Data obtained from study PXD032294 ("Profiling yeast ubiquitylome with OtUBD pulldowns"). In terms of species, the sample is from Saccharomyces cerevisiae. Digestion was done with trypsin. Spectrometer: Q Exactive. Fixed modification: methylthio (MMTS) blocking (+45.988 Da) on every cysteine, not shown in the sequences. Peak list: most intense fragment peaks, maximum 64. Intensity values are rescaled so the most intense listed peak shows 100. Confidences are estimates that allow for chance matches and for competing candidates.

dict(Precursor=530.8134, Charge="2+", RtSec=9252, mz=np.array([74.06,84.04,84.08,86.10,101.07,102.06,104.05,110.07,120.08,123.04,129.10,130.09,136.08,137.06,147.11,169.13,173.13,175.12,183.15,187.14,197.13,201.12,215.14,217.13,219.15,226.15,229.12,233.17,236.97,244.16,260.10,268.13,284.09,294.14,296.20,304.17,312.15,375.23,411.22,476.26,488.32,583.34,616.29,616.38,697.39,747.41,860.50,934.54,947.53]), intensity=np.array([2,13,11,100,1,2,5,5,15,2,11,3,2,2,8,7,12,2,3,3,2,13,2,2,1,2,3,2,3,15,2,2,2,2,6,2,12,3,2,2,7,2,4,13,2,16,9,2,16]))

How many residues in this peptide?
Residues: 9.

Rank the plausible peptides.
ISLMQLLSR
How sure: 99%

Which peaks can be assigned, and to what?
imm Q-17: 84.04
imm L/I: 86.10
imm Q: 101.07
imm M: 104.05
a2: 173.13
y1: 175.12
b2: 201.12
int. MQ: 260.10
b3-18: 296.20
y3: 375.23
y4: 488.32
y5: 616.38
y6: 747.41
y7: 860.50
y8: 947.53

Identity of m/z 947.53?
The ion observed at m/z 947.53 is y8. It represents the last 8 residues (SLMQLLSR), charge 1+.

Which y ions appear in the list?
y1, y3, y4, y5, y6, y7 and y8.

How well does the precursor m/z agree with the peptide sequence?
Theory gives m/z 530.8128; the error is then +1.1 ppm.